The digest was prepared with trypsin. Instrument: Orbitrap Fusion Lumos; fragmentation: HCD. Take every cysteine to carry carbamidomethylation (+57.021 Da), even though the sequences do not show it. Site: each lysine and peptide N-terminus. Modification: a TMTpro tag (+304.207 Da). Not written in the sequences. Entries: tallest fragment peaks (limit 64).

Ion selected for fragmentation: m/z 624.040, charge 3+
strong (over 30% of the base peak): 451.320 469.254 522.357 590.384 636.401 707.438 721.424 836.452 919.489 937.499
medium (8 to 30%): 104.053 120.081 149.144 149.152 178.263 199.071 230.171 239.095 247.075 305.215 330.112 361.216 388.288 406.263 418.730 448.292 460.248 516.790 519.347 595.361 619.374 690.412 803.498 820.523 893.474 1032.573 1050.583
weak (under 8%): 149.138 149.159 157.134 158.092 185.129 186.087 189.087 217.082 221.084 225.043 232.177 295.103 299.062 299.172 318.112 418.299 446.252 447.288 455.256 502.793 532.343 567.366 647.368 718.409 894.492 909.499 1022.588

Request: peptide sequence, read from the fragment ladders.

Neutral mass 1869.098 Da (precursor m/z 624.040, 3+).

y series, C-terminal end first, starting from the mass of water plus a proton (19.018):
y1 451.320: +432.302 = K(+304.21)
y2 522.357: +71.037 = A
y3 636.401: +114.044 = N
y4 707.438: +71.037 = A
y5 820.523: +113.085 = L/I
Subtract the last y ion from the whole peptide (MH+): 1049.58 = a gap (residues unknown)

For the b series, read from the N-terminus and start from a proton (1.007):
b1 406.263: +405.256 = T with the terminal +304.21
b2 519.347: +113.084 = L/I
b3 590.384: +71.037 = A
b4 721.424: +131.040 = M
b5 836.452: +115.028 = D
b6 937.499: +101.047 = T
b7 1050.583: +113.084 = L/I

The peptide TLAMDTILANAK is the match, with a theoretical mass of 1869.089 Da. The steps do not tell L from I, so the letters chosen there are not shown by the ladders.

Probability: 99%
Annotated peaks: {"104.053": "Imm-M", "157.134": "int LA-28", "158.092": "int AN-28", "185.129": "int LA", "186.087": "int AN", "189.087": "int DT-28", "199.071": "int DT-18", "217.082": "int DT", "247.075": "int MD", "299.172": "int LAN", "305.215": "tag ion", "318.112": "int AMD", "406.263": "b(1)", "451.320": "y(1)", "519.347": "b(2)", "522.357": "y(2)", "590.384": "b(3)", "619.374": "y(3)-17", "636.401": "y(3)", "690.412": "y(4)-17", "707.438": "y(4)", "721.424": "b(4)", "803.498": "y(5)-17", "820.523": "y(5)", "836.452": "b(5)", "909.499": "a(6)", "919.489": "b(6)-18", "937.499": "b(6)", "1022.588": "a(7)", "1032.573": "b(7)-18", "1050.583": "b(7)"}